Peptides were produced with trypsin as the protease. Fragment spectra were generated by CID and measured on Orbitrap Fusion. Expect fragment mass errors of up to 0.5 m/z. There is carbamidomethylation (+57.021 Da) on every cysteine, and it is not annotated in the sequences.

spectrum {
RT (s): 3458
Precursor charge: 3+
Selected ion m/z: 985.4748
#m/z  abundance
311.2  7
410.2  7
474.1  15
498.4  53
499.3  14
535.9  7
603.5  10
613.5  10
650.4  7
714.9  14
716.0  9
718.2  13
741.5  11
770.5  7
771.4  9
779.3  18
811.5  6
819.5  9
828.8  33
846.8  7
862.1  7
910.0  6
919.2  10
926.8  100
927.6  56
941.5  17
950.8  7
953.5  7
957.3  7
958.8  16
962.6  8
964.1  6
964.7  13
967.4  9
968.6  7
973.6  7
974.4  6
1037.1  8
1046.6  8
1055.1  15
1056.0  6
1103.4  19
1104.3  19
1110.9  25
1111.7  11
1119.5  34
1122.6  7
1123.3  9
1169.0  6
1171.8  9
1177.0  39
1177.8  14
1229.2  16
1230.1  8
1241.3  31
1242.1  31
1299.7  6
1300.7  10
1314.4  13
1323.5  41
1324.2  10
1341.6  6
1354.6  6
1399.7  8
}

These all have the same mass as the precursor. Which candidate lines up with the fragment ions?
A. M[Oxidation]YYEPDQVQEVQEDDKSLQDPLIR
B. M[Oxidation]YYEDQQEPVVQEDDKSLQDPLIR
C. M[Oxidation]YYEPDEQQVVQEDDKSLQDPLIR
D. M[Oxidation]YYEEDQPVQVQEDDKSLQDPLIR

B = M[Oxidation]YYEDQQEPVVQEDDKSLQDPLIR. b and y ions matched to peaks: 17 for A, 22 for B, 16 for C and 18 for D.

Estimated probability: 99%
Assigned peaks:
311.2: b2
474.1: b3
498.4: y4
499.3: y4 M+1
613.5: y5
714.9: y12^2+
718.2: b5
741.5: y6
819.5: b13-H2O^2+ or y14-H2O^2+
828.8: y14^2+ or b13^2+
926.8: y16^2+
941.5: y8
957.3: b7-NH3
1055.1: y18^2+
1103.4: b8
1119.5: y19^2+
1171.8: b19^2+
1177.0: y20^2+
1229.2: b20^2+
1241.3: y21^2+
1299.7: y11